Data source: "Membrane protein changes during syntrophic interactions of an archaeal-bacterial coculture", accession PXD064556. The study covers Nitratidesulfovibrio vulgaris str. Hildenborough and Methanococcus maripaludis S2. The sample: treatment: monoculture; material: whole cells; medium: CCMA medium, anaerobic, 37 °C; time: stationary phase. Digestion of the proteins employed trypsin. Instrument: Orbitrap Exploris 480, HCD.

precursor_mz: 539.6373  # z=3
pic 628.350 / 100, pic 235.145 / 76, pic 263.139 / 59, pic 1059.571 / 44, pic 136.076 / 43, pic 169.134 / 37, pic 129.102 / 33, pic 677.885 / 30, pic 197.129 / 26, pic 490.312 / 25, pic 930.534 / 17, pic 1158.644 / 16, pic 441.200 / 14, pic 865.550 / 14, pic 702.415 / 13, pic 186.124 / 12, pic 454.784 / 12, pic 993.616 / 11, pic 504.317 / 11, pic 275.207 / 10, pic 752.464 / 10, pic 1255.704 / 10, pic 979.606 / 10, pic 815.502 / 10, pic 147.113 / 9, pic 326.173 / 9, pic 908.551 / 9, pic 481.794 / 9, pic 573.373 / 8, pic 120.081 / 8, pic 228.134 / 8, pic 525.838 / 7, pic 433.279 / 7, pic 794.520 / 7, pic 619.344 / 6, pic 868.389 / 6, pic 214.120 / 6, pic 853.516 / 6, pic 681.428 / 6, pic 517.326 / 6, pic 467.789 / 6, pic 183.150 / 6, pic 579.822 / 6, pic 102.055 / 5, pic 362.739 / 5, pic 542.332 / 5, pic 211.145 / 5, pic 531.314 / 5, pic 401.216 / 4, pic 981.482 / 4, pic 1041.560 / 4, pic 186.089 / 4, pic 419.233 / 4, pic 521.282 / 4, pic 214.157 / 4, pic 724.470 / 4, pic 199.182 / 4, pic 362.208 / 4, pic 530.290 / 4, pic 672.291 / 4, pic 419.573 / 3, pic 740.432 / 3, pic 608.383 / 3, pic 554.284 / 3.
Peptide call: VYVPVEDIENAIKK
Confidence: very strong, 99%
Modifications: none | Elemental formula: C74H121N17O23 | Share of listed intensity explained: 71% | Bond coverage: 10 of 13 | From protein: O-phosphoseryl-tRNA(Sec) selenium transferase (spcS, Q6LZM9) | Residues: 192-205 | Organism: Methanococcus maripaludis | Precursor neutral mass: 1615.890 Da
Fragment matches: 628.350 y11^2, 235.145 a2, 263.139 b2, 1059.571 y9, 136.076 immonium Y, 169.134 internal-VP-28, 129.102 y1-18, 677.885 y12^2, 197.129 internal-VP, 930.534 y8, 1158.644 y10, 441.200 internal-PVED, 702.415 y6, 275.207 y2, 1255.704 y11, 815.502 y7, 147.113 y1, 326.173 internal-PVE, 573.373 y5, 619.344 y11-18^2, 579.822 y10^2, 102.055 immonium E, 1041.560 y9-18, 186.089 internal-NA, 419.233 y11^3, 521.282 y9-18^2, 362.208 b3, 530.290 y9^2, 554.284 internal-PVEDI